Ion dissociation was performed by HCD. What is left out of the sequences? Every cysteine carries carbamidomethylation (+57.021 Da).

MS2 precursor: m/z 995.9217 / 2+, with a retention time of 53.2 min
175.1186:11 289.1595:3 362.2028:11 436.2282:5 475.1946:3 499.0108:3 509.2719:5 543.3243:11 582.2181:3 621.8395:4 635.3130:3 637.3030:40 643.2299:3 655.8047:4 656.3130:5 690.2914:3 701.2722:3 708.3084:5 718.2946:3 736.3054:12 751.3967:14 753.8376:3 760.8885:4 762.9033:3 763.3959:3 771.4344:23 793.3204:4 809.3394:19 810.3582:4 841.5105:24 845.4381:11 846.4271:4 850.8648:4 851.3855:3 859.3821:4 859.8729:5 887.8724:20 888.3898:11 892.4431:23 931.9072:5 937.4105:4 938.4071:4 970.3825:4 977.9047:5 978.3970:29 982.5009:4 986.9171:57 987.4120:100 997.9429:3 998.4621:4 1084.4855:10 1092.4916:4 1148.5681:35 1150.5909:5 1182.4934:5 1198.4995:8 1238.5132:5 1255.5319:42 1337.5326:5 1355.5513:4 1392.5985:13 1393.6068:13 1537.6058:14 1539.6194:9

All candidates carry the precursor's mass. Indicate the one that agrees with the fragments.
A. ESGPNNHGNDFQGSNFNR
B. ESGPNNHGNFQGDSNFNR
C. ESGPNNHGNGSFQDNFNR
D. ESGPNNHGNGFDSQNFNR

The answer is B. Compare the matched b and y ions: 12 for A, 15 for B, 12 for C and 11 for D.

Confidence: 0.99
Annotated peaks: y1 at 175.12, y2 at 289.16, y3 at 436.23, b6-17 at 582.22, y5 at 637.30, a7 at 708.31, b7-18 at 718.29, b7 at 736.31, y13^2 at 753.84, b8 at 793.32, y7 at 809.34, y15-17^2 at 850.86, y15^2 at 859.38, y16^2 at 887.87, y8 at 937.41, y8 isotope at 938.41, precursor-18^2 at 986.92, precursor-17^2 at 987.41, y9 at 1084.49, b11 at 1182.49, y11-17 at 1238.51, y11 at 1255.53, b13-17 at 1337.53, y12 at 1392.60, y12 isotope at 1393.61, b15-18 at 1537.61